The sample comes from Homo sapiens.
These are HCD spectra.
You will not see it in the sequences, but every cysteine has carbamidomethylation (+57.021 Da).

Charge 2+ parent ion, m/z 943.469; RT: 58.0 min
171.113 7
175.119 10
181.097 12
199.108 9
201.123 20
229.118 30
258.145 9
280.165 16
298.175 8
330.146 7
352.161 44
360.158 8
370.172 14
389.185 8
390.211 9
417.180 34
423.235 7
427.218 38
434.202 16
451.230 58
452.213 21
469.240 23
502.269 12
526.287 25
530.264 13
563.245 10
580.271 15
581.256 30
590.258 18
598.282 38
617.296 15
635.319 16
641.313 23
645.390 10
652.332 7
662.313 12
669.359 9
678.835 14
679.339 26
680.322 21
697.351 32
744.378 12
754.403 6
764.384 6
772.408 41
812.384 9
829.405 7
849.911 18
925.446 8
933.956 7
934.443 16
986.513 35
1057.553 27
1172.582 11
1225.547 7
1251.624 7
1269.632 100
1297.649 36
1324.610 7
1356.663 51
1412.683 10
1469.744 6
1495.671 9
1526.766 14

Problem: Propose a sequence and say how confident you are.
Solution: DLMGLSPDAPEDEAGIKK
Posterior probability: 0.90

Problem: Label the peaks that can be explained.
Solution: 201.123 is a(2) | 229.118 is b(2) | 258.145 is internal-GLS | 280.165 is internal-LSP-H2O | 298.175 is internal-LSP | 360.158 is b(3) | 389.185 is a(4) | 417.180 is b(4) | 502.269 is a(5) | 530.264 is b(5) | 617.296 is b(6) | 635.319 is y(12)++ | 645.390 is y(6) | 678.835 is y(13)++ | 829.405 is y(16)++ | 986.513 is y(9) | 1057.553 is y(10) | 1172.582 is y(11) | 1251.624 is y(12)-H2O | 1269.632 is y(12) | 1356.663 is y(13) | 1469.744 is y(14) | 1526.766 is y(15)